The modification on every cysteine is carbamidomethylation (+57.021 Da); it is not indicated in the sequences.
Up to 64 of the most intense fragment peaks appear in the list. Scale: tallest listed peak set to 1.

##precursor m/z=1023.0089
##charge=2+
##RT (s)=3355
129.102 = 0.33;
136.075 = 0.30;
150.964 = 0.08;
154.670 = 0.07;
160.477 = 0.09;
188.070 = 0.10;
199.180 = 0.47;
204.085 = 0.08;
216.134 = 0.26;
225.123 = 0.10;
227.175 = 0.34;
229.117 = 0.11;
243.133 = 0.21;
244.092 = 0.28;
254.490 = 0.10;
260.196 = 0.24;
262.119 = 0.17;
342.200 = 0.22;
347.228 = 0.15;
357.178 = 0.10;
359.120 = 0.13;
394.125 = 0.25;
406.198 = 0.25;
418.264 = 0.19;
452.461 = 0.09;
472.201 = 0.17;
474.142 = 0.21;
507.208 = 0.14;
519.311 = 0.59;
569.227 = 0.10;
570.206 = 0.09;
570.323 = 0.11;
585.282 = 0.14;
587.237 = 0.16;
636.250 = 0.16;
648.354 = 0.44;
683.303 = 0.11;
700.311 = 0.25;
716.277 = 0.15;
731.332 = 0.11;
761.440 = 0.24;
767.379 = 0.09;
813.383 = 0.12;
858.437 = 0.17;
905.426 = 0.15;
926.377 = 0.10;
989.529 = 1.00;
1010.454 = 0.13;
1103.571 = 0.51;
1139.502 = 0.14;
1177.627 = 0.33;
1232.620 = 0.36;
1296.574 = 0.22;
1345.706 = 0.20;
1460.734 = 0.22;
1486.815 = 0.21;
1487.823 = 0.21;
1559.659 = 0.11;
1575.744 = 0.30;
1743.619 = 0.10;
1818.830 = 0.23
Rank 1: ILDQDDLENPMLETASKL - 99%
Modified residues: none | Elemental formula: C87H145N21O33S | Monoisotopic mass: 2044.0034 Da | Backbone bonds with an ion: 14 of 17 | Protein match: Ankyrin repeat domain-containing protein 17 (ANKRD17, O75179) | Location: 136-153 | Measured neutral mass: 2044.003 Da
Peak identities: 199.180 [a2], 216.134 [int. SK], 225.123 [int. LE-H2O], 227.175 [b2], 229.117 [int. LD], 243.133 [int. LE], 244.092 [int. DQ], 260.196 [y2], 342.200 [b3], 347.228 [y3], 357.178 [int. LDQ], 359.120 [int. DQD], 418.264 [y4], 472.201 [int. LDQD], 474.142 [int. DQDD], 519.311 [y5], 585.282 [b5], 648.354 [y6], 700.311 [b6], 761.440 [y7], 989.529 [y9], 1103.571 [y10], 1232.620 [y11], 1345.706 [y12], 1460.734 [y13], 1575.744 [y14], 1818.830 [y16]

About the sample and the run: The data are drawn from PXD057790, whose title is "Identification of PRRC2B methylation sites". Sample: Homo sapiens. Sample details: strain: HEK 293T; extract: chymotrypsin digest. Digestion of the proteins employed chymotrypsin. Mass spectrometer: Q Exactive. Fragmentation method: HCD.